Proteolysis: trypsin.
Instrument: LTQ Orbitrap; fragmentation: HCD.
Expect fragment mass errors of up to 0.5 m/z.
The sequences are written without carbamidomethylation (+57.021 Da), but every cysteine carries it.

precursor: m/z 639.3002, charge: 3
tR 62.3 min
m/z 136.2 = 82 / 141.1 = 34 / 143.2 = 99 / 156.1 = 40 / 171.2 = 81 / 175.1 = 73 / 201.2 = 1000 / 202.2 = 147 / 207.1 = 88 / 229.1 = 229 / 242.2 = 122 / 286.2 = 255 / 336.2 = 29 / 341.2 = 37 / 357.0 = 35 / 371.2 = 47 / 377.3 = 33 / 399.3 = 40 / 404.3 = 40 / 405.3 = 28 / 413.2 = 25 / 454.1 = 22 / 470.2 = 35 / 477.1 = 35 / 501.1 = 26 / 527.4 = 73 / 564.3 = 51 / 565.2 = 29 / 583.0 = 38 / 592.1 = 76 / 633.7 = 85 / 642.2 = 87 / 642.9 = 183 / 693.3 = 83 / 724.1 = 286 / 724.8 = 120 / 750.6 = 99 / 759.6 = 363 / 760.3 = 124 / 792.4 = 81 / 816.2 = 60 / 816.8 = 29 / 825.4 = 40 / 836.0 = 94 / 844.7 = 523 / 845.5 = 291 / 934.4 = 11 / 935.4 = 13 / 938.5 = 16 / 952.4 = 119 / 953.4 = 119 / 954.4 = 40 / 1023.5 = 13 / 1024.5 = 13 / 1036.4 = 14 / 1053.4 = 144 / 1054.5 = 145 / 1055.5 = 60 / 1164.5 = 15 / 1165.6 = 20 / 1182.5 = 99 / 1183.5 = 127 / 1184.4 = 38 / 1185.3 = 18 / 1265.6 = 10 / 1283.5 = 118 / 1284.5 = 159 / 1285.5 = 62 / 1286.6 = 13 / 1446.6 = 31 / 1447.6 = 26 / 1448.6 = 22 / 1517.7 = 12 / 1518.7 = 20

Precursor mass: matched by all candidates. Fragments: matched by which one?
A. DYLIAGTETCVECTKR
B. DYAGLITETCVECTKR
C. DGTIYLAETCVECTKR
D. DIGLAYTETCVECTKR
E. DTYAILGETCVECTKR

The answer is DIGLAYTETCVECTKR, option D. Matched b and y ions per candidate: 15 for A, 15 for B, 12 for C, 25 for D and 12 for E.

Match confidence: confident, 99%
Annotated peaks:
201.2 → a2
844.7 → y14(2+)
759.6 → y12(2+)
724.1 → y11(2+)
286.2 → b3
229.1 → b2
1053.4 → y8
952.4 → y7
1283.5 → y10
1182.5 → y9
642.2 → y10(2+)
693.3 → y5
136.2 → immonium Y
792.4 → y6
175.1 → y1
527.4 → y8(2+)
564.3 → y4
371.2 → a4
404.3 → y3
399.3 → b4
470.2 → b5
1446.6 → y11
1447.6 → y11 isotope
1517.7 → y12